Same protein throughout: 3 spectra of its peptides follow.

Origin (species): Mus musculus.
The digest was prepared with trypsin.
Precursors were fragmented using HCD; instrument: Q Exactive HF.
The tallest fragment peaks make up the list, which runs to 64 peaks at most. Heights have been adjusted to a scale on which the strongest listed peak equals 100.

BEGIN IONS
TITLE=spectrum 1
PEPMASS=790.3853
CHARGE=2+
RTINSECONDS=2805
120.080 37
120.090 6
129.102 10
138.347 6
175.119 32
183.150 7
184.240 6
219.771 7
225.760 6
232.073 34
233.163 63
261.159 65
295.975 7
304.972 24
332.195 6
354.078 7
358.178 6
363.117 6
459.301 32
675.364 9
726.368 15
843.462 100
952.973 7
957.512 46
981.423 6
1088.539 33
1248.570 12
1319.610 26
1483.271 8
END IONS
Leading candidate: LFAC[Carbamidomethyl]MNPATDVGKR 99%
Fragment assignments:
mz,ion
120.08,imm. F
175.12,y1
232.07,internal AC[Carbamidomethyl]
233.16,a2
261.16,b2
332.20,b3
459.30,y4
843.46,y8
957.51,y9
1088.54,y10
1248.57,y11
1319.61,y12

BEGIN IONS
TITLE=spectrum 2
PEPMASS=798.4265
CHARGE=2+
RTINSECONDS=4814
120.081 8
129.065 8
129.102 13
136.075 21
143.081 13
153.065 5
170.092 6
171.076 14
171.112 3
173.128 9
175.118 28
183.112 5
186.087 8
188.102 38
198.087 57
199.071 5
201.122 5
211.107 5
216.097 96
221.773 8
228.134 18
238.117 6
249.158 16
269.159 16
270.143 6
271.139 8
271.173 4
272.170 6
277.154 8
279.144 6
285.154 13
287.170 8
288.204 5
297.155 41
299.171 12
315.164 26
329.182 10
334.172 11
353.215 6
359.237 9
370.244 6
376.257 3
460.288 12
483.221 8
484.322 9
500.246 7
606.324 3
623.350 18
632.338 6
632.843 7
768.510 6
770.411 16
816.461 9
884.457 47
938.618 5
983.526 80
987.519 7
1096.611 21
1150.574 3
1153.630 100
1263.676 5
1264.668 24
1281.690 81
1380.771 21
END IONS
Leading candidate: NTVQGIVNFYTALR 99%
Fragment assignments:
mz,ion
120.08,imm. F
136.08,imm. Y
171.11,internal GI
173.13,internal TV-CO
175.12,y1
183.11,internal TV-H2O
186.09,internal QG
188.10,a2
198.09,b2-H2O
199.07,b2-NH3
201.12,internal TV
216.10,b2
228.13,internal VQ
271.17,y2-NH3
285.15,internal VQG
287.17,a3
288.20,y2
297.16,b3-H2O
299.17,internal QGI
315.16,b3
329.18,internal TVQ
359.24,y3
460.29,y4
483.22,b5-NH3
500.25,b5
606.32,y5-NH3
623.35,y5
632.34,y11-H2O^2
632.84,y11-NH3^2
770.41,y6
884.46,y7
983.53,y8
1096.61,y9
1153.63,y10
1263.68,y11-H2O
1264.67,y11-NH3
1281.69,y11
1380.77,y12

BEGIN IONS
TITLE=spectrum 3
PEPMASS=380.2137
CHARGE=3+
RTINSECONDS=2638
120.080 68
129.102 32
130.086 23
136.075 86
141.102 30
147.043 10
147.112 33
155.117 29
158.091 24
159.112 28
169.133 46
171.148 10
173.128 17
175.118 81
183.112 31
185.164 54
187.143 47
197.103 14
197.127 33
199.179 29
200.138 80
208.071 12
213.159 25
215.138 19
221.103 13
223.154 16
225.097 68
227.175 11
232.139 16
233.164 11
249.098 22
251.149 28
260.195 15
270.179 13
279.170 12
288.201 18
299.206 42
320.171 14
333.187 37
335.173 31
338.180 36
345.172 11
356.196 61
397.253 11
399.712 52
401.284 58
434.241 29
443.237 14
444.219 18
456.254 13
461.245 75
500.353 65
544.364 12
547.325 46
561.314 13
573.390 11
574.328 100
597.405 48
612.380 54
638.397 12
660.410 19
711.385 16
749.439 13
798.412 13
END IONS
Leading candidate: NLLSHLQTGR 99%
Fragment assignments:
mz,ion
158.09,y1-NH3
175.12,y1
200.14,a2
232.14,y2
320.17,internal LSH-H2O
333.19,y3
338.18,internal LSH
356.20,y6^2
399.71,y7^2
443.24,y4-H2O
444.22,y4-NH3
456.25,y8^2
461.25,y4
574.33,y5
711.39,y6
798.41,y7

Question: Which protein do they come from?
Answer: Midasin (Mdn1, A2ANY6).